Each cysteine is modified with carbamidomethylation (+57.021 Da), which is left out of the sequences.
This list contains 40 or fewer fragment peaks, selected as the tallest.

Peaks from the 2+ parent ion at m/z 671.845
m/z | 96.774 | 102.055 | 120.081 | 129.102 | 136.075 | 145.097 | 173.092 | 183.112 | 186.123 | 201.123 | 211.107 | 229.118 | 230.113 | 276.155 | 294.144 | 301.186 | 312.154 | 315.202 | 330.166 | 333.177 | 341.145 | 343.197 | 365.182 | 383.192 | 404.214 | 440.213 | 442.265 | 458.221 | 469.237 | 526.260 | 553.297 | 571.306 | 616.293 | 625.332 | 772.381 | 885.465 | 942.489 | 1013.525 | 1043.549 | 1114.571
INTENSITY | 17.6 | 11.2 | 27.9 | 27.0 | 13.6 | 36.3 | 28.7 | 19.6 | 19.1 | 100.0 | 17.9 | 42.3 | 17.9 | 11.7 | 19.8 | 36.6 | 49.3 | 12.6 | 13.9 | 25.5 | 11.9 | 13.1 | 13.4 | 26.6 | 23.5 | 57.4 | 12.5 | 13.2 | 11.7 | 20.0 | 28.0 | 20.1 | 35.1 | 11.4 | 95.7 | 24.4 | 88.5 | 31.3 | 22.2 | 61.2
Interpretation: EVTAGLVGPDAGKE
How sure: 0.99
Modified residues: none
Chemical formula: C57H95N15O22
Calculated mass: 1341.6776 Da
Cleavages seen: 9 of 13
Marked peaks: 201.123 -> a2 | 772.381 -> y8 | 942.489 -> y10 | 1114.571 -> y12 | 440.213 -> b5-18 | 312.154 -> b3-18 | 229.118 -> b2 | 145.097 -> TA-28 internal | 616.293 -> y6 | 1013.525 -> y11 | 173.092 -> TA internal | 553.297 -> b6-18 | 383.192 -> b4-18 | 333.177 -> y3 | 885.465 -> y9 | 404.214 -> y4 | 571.306 -> b6 | 186.123 -> GK internal | 230.113 -> TAG internal | 211.107 -> b2-18 | 330.166 -> b3 | 458.221 -> b5 | 343.197 -> TAGL internal | 341.145 -> GPDA internal | 276.155 -> y2 | 469.237 -> PDAGK internal | 102.055 -> a1

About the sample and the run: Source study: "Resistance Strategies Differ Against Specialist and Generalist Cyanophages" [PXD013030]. Sample conditions: organism: Synechococcus; treatment: cyanophage infection. The digest was prepared with trypsin. Recorded with HCD fragmentation (instrument: Q Exactive).